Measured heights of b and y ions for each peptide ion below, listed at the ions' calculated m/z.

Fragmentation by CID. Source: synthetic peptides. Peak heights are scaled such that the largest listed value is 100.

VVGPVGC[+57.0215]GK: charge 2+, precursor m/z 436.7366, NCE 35
147.113 1 y1
199.144 28 b2
204.134 1 y2
211.097 1 y4^2
256.166 5 b3
309.157 2 y6^2
337.668 24 y7^2
353.218 1 b4
364.165 1 y3
387.202 8 y8^2
421.186 8 y4
452.287 2 b5
509.308 1 b6
520.255 1 y5
617.308 9 y6
669.339 1 b7
674.329 100 y7
726.360 1 b8
773.397 2 y8

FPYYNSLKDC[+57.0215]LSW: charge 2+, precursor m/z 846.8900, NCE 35
245.128 5 b2
292.129 37 y2
405.213 5 y3
408.192 27 b3
461.229 2 y7^2
507.258 1 b8^2
565.244 14 y4
571.255 27 b4
643.298 2 y10^2
644.787 13 b10^2
680.271 11 y5
685.298 35 b5
701.329 24 b11^2
724.829 8 y11^2
744.845 52 b12^2
772.330 28 b6
773.356 83 y12^2
808.366 79 y6
885.414 44 b7
921.450 27 y7
1008.482 49 y8
1013.509 36 b8
1122.525 86 y9
1128.536 38 b9
1285.588 58 y10
1288.567 22 b10
1401.651 100 b11
1448.651 35 y11
1488.683 24 b12
1545.704 2 y12

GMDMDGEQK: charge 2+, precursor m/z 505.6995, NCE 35
147.113 2 y1
189.069 18 b2
231.121 1 y4^2
275.171 4 y2
304.096 18 b3
354.155 1 y6^2
404.214 3 y3
411.669 12 y7^2
435.137 7 b4
461.235 19 y4
477.189 8 y8^2
550.164 10 b5
576.262 33 y5
607.185 4 b6
707.303 28 y6
736.228 7 b7
822.330 100 y7
864.286 10 b8
953.370 1 y8

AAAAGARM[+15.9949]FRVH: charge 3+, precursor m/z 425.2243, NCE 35
143.081 73 b2
156.077 8 y1
206.127 1 y3^2
214.119 52 b3
255.145 1 y2
285.156 27 b4
285.161 27 b7^2
342.177 4 b5
353.179 3 y5^2
358.679 2 b8^2
411.246 4 y3
431.229 4 y6^2
432.213 2 b9^2
466.748 24 y7^2
510.264 5 b10^2
558.315 10 y4
559.798 14 b11^2
601.814 100 y11^2
705.350 3 y5
716.351 1 b8
861.451 1 y6
932.488 1 y7
989.510 1 y8

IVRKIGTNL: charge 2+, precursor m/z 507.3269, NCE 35
213.160 1 b2
246.145 2 y2
305.724 1 b5^2
323.200 1 y6^2
334.234 1 b6^2
347.193 1 y3
369.261 4 b3
384.758 6 b7^2
401.251 2 y7^2
404.214 1 y4
441.780 23 b8^2
450.785 100 y8^2
497.356 5 b4
517.298 1 y5
610.440 8 b5
645.393 2 y6
667.461 2 b6
768.509 5 b7
801.494 3 y7
882.552 1 b8
900.562 1 y8

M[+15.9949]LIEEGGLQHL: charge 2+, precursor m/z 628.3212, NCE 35
261.127 28 b2
269.161 15 y2
284.166 1 y5^2
312.677 1 y6^2
374.211 68 b3
377.198 1 y7^2
397.219 11 y3
441.719 1 y8^2
498.261 6 y9^2
503.253 14 b4
510.303 7 y4
562.774 30 b10^2
567.325 12 y5
624.346 1 y6
632.296 1 b5
689.317 3 b6
746.339 2 b7
753.389 35 y7
859.423 5 b8
882.432 100 y8
987.482 6 b9
995.516 58 y9
1108.600 2 y10
1124.541 1 b10